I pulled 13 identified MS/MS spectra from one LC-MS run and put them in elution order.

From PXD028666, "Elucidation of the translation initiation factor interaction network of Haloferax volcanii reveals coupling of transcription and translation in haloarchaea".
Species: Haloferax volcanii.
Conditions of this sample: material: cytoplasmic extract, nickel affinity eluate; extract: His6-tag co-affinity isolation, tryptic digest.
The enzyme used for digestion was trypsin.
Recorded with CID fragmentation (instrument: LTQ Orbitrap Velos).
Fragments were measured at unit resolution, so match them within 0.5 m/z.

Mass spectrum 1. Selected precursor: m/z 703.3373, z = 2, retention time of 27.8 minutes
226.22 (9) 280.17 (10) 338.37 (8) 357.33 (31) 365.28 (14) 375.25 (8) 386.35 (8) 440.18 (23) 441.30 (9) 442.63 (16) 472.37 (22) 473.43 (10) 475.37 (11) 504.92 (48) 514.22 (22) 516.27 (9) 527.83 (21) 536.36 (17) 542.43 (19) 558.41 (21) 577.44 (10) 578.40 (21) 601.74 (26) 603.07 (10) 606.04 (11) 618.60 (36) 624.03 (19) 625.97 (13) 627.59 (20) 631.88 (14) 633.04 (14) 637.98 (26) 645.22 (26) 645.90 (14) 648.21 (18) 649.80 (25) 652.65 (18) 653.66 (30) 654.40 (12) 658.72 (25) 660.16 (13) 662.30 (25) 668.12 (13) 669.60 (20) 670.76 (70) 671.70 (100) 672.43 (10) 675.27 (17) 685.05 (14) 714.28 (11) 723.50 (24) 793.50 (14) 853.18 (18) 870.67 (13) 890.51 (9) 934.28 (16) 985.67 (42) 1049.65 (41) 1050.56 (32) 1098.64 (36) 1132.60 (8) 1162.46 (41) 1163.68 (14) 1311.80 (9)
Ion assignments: 1162.46 = b10, 1049.65 = b9, 1050.56 = b9 13C, 357.33 = y3, 472.37 = y4, 934.28 = b8, 660.16 = y11++, 654.40 = b6-H2O, 672.43 = b6, 516.27 = b5, 226.22 = y2-H2O, 890.51 = y7
Putative peptide: SVEAERM(+15.99)DDLPK (0.90)
Modifications: oxidation on M7

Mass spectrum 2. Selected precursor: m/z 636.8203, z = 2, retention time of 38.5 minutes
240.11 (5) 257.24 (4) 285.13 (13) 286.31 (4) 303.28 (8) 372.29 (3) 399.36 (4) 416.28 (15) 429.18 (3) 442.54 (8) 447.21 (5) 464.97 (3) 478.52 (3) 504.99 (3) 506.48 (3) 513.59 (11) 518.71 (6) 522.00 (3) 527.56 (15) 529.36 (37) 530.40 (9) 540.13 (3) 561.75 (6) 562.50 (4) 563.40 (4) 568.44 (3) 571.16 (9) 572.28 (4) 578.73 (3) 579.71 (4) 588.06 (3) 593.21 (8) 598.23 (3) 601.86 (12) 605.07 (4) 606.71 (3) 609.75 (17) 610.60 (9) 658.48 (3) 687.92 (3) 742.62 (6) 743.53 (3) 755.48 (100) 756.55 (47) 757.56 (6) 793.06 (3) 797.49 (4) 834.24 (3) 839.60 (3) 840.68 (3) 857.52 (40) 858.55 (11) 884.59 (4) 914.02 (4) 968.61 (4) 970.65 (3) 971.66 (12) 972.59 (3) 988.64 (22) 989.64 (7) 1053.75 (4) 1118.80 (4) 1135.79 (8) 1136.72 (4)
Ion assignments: 857.52 = b7, 988.64 = y9, 416.28 = y4, 527.56 = b9++, 285.13 = b2, 971.66 = y9-NH3, 858.55 = b7 13C, 571.16 = b10++, 1135.79 = y10, 989.64 = y9 13C, 1053.75 = b9, 884.59 = y8-NH3, 257.24 = a2, 797.49 = y7-NH3, 1136.72 = y10 13C, 372.29 = b3, 658.48 = y6, 839.60 = b7-H2O, 972.59 = y9-NH3 13C, 970.65 = y9-H2O
Putative peptide: HFSSRLEPVSN (0.99)
Modifications: none

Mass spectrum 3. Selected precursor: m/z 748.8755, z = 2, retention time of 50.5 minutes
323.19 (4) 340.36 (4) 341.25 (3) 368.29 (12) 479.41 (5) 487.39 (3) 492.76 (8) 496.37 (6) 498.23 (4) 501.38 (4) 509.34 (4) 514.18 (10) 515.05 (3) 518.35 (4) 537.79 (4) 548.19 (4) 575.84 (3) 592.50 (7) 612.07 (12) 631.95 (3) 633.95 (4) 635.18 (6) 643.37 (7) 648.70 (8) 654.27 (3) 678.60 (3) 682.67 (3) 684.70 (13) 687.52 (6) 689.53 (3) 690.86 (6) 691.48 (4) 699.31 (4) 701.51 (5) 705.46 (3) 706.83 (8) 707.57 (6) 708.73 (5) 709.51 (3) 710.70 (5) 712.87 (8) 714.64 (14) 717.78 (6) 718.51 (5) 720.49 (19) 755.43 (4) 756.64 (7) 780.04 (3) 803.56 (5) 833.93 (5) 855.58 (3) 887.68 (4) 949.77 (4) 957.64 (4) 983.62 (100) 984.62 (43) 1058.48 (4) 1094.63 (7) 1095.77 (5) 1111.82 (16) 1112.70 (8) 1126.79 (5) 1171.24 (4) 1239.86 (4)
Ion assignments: 983.62 = y9, 984.62 = y9 13C, 1111.82 = y10, 368.29 = b4-H2O, 514.18 = b5, 1112.70 = y10 13C, 592.50 = y6, 1094.63 = y10-NH3, 496.37 = b5-H2O, 1095.77 = y10-NH3 13C, 755.43 = y7, 1239.86 = y11, 887.68 = b8-H2O, 515.05 = b5 13C, 487.39 = y5-H2O
Putative peptide: VGTQQPMYSTSLGK (0.90)
Modifications: none

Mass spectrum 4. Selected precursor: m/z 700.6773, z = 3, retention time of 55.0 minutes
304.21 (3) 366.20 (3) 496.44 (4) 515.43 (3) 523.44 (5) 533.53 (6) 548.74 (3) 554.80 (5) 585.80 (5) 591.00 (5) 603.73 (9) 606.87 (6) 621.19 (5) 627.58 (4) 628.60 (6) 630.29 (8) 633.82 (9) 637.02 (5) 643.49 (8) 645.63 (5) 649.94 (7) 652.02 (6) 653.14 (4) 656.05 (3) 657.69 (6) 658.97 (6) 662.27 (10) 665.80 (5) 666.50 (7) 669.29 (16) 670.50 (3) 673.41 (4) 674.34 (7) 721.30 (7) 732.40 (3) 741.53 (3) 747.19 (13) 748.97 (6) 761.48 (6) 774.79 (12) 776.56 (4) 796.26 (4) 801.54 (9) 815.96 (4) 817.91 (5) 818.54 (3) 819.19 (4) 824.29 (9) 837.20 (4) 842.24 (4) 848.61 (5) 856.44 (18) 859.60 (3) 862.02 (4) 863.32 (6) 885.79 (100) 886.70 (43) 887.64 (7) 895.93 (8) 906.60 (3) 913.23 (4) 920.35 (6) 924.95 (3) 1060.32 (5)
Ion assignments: 885.79 = y15++, 747.19 = b13++, 801.54 = y13++, 633.82 = y16+++, 721.30 = y6
Putative peptide: SDKPASMYREITNPAYTR (0.90)
Modifications: none

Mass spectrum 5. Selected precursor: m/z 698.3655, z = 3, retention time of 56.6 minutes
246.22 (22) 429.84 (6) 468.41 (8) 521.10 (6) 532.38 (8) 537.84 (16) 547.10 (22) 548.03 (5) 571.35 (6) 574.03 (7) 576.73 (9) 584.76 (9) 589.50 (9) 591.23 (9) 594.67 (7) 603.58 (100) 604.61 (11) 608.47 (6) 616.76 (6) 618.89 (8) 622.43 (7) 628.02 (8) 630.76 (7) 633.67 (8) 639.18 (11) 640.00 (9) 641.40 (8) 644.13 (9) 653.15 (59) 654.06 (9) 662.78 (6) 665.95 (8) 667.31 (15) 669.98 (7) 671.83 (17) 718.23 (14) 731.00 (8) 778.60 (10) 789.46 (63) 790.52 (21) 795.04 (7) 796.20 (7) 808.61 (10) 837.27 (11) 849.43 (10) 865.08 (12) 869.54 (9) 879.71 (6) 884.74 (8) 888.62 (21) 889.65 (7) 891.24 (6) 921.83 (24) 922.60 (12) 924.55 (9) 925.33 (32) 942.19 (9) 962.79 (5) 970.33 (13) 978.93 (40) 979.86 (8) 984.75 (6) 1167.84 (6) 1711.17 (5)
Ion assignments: 603.58 = y5 or b11++, 789.46 = y7, 653.15 = b12++ or y18+++, 978.93 = y18++, 921.83 = y17++, 547.10 = b10++, 246.22 = y2, 888.62 = y8, 790.52 = y7 13C, 537.84 = b10-H2O++, 778.60 = b7, 591.23 = y16+++ or b5-NH3, 644.13 = b12-H2O++, 924.55 = b17++, 889.65 = y8 13C, 594.67 = b11-H2O++, 608.47 = b5, 984.75 = y9-NH3
Putative peptide: HNAERLGVTNLVVSNQDAR (0.99)
Modifications: none

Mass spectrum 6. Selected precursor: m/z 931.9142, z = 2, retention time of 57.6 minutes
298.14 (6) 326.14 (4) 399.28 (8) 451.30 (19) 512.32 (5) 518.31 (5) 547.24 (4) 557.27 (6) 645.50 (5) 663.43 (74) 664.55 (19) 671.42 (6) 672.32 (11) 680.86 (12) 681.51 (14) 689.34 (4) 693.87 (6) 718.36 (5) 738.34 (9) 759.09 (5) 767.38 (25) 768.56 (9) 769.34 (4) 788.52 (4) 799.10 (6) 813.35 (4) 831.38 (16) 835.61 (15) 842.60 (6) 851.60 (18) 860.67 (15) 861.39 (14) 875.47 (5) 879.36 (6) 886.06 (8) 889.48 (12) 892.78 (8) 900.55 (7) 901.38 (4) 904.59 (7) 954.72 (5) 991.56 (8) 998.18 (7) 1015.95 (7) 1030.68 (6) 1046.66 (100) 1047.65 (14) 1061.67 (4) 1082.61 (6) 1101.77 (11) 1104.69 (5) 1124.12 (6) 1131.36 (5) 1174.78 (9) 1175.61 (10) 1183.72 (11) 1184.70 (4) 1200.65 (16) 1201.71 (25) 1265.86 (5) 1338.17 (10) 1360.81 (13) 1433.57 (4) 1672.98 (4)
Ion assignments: 1046.66 = y9, 663.43 = y5, 664.55 = y5 13C, 451.30 = y3, 1200.65 = b11, 835.61 = y7, 1047.65 = y9 13C, 1360.81 = y11, 680.86 = y11++, 672.32 = b6-NH3, 1183.72 = b11-NH3, 738.34 = y12++, 1174.78 = y10, 671.42 = b6-H2O, 645.50 = y5-H2O, 1184.70 = b11-NH3 13C, 689.34 = b6
Putative peptide: NTDGDWKPNGDPDYLR (0.99)
Modifications: none

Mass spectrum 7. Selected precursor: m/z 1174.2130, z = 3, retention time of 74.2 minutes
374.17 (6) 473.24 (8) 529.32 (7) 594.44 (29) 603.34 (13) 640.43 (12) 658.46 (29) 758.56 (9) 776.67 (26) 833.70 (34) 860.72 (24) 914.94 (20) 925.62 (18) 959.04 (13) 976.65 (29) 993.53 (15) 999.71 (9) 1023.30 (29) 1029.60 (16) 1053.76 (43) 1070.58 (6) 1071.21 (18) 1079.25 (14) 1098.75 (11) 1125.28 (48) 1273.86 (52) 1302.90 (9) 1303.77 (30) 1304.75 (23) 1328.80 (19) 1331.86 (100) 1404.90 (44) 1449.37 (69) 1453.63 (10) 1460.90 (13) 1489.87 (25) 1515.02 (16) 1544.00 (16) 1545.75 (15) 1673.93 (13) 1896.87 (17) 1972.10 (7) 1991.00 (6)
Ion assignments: 1273.86 = y26++, 1404.90 = y14, 1303.77 = y13, 658.46 = b6, 976.65 = y10, 594.44 = b11++, 776.67 = y8, 860.72 = b8 or y9-NH3, 1304.75 = y13 13C, 914.94 = b18-H2O++, 1545.75 = b15, 1673.93 = b34++, 640.43 = b6-H2O, 758.56 = y8-H2O, 1972.10 = b20-NH3
Putative peptide: (+42.01)-SERTAATTDPDATDAADDAAQTPTEVTSGSTAVVR (0.90)
Modifications: acetylation on the N-terminus

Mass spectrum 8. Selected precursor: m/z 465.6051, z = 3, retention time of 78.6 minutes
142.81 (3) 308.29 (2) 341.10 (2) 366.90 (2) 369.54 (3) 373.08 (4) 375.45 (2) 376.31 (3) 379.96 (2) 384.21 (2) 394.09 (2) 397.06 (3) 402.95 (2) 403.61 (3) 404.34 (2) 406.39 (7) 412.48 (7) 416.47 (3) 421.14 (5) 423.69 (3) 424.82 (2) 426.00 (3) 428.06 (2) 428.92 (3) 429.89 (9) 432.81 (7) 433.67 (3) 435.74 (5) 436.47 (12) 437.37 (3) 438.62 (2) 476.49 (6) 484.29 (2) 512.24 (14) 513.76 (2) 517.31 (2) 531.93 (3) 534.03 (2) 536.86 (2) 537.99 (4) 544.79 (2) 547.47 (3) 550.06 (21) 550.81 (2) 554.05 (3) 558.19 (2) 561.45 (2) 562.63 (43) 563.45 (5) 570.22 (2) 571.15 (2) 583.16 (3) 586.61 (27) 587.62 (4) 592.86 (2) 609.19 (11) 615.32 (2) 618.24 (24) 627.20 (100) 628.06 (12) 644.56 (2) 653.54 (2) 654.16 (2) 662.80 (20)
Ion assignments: 627.20 = y12++, 562.63 = y11++, 618.24 = y12-H2O++ or y12-NH3++, 662.80 = y13++, 512.24 = y10++, 373.08 = b4
Putative peptide: AAETASLAVHLLAK (0.99)
Modifications: none

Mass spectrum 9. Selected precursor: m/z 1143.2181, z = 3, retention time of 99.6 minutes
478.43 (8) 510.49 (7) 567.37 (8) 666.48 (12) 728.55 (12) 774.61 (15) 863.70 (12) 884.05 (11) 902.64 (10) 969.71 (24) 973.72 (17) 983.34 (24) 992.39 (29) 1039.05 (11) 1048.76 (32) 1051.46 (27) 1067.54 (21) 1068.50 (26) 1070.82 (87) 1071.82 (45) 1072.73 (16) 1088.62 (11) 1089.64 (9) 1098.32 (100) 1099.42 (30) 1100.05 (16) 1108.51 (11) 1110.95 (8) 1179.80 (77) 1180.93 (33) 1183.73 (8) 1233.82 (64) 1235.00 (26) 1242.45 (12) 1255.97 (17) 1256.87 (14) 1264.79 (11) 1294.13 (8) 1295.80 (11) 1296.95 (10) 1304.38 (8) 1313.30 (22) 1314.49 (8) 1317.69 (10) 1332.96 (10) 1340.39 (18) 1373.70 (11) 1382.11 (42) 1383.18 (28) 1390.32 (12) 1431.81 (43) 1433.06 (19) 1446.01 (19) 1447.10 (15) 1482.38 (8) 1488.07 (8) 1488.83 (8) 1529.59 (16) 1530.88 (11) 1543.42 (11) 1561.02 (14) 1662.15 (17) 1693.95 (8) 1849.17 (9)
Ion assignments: 1098.32 = b20++, 1070.82 = y12, 1179.80 = b21++, 1233.82 = y13, 1071.82 = y12 13C, 1382.11 = y26++, 1048.76 = b19++, 992.39 = b18++ or y28+++, 1235.00 = y13 13C, 983.34 = b18-H2O++, 1313.30 = y25++, 1446.01 = y15, 1255.97 = y24++, 973.72 = y11, 1662.15 = y17, 774.61 = y8, 1447.10 = y15 13C, 1561.02 = y16, 666.48 = b7, 1295.80 = b12, 884.05 = b16++, 1296.95 = b12 13C, 902.64 = y10, 1332.96 = y14, 1488.07 = y28++, 1304.38 = y25-H2O++
Putative peptide: AGEPVLVHDFDDREGETDLVYPAGAVGSADVAR (0.99)
Modifications: none

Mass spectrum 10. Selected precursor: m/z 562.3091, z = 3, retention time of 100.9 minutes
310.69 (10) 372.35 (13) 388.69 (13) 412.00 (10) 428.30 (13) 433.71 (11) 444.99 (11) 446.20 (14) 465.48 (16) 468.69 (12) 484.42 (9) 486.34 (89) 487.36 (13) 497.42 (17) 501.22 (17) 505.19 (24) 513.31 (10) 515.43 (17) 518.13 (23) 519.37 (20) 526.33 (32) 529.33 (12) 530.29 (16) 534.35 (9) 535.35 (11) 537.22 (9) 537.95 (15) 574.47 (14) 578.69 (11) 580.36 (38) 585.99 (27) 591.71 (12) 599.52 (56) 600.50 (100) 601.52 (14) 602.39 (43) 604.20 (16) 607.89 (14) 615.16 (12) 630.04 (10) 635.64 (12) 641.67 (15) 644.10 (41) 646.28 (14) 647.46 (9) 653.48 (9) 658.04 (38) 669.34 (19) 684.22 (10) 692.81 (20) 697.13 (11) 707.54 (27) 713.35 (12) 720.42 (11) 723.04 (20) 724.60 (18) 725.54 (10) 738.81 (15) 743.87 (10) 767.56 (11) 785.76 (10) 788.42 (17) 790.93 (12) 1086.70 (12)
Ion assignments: 600.50 = b11++, 486.34 = y4, 599.52 = y5, 658.04 = b12++, 707.54 = b13++, 428.30 = b4, 487.36 = y4 13C, 1086.70 = b10
Putative peptide: KVTVEDLSDVLDVPR (0.90)
Modifications: none

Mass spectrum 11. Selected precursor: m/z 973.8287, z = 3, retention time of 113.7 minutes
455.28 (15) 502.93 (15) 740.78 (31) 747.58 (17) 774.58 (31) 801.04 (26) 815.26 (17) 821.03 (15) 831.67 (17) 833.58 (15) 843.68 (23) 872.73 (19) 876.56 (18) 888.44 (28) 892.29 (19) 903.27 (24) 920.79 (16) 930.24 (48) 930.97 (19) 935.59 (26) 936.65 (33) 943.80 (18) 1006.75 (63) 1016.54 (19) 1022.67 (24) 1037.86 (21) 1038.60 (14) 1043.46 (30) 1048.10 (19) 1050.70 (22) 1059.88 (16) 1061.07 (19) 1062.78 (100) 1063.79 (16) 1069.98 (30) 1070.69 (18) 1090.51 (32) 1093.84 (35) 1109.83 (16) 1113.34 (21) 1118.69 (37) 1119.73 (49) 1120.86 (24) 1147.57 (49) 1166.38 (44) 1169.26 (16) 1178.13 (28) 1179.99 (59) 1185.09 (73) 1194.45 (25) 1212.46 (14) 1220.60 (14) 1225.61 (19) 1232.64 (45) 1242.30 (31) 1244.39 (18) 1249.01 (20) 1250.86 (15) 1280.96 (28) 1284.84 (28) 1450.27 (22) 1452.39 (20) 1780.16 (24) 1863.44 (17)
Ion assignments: 1062.78 = y9, 1185.09 = b23++, 1006.75 = b20++, 1119.73 = y10, 801.04 = b15++, 1120.86 = y10 13C, 1037.86 = y19++, 1063.79 = y9 13C
Putative peptide: NGYVEAIVLNKEGNVAEGPGENIFMVR (0.90)
Modifications: none

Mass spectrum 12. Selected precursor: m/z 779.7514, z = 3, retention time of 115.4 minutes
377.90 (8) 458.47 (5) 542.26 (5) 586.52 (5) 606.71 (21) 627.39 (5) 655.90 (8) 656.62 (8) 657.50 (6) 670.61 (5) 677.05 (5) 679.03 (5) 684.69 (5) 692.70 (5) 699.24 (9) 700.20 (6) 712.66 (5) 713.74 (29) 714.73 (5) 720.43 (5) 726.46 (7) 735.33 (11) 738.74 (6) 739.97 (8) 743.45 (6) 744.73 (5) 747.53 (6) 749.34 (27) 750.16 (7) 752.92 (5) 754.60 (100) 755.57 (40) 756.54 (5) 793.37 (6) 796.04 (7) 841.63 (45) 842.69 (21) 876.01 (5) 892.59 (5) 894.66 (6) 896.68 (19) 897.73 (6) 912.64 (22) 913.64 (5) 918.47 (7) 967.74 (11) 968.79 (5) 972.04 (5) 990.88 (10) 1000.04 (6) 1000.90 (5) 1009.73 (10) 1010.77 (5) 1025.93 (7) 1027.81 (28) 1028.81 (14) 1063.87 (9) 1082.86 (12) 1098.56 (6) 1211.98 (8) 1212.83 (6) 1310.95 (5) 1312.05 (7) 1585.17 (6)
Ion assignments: 754.60 = y7, 841.63 = y8, 755.57 = y7 13C, 713.74 = b13++, 1027.81 = y10, 749.34 = b14++, 912.64 = y9, 606.71 = b11++, 842.69 = y8 13C, 896.68 = b8, 1028.81 = y10 13C, 967.74 = b9, 1009.73 = y10-H2O, 377.90 = y7++, 655.90 = b12++, 726.46 = b6, 897.73 = b8 13C, 894.66 = y9-H2O, 1310.95 = b12, 586.52 = y5, 968.79 = b9 13C, 458.47 = y4, 913.64 = y9 13C
Putative peptide: VLDEIRAVADEVDASPAQVALR (0.99)
Modifications: none

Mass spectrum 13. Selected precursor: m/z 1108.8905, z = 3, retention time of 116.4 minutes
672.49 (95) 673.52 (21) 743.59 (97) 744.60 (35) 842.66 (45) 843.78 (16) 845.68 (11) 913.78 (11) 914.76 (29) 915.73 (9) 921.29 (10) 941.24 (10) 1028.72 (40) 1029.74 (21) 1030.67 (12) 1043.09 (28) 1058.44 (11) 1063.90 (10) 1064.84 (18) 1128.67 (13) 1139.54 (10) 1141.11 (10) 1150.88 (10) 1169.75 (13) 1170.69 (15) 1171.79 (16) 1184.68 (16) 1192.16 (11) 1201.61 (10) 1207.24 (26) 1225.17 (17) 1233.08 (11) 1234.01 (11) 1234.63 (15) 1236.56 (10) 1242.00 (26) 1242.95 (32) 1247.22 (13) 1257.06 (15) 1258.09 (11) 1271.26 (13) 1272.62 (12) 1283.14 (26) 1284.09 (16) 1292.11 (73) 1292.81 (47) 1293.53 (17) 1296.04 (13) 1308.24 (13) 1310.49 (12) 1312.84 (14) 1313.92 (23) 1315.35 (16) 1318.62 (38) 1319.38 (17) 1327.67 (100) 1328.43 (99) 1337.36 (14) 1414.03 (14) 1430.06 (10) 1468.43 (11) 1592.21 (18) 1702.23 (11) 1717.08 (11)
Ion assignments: 743.59 = y7, 672.49 = y6, 1292.11 = b27++, 842.66 = y8, 1028.72 = y10, 744.60 = y7 13C, 673.52 = y6 13C, 1029.74 = y10 13C, 843.78 = y8 13C, 1170.69 = y12, 1234.63 = y25++, 1312.84 = y14, 913.78 = y9 or b18-NH3++
Putative peptide: LGGSVVTDKDEPETVDEAGLAAAADAVAPLAESR (0.90)
Modifications: none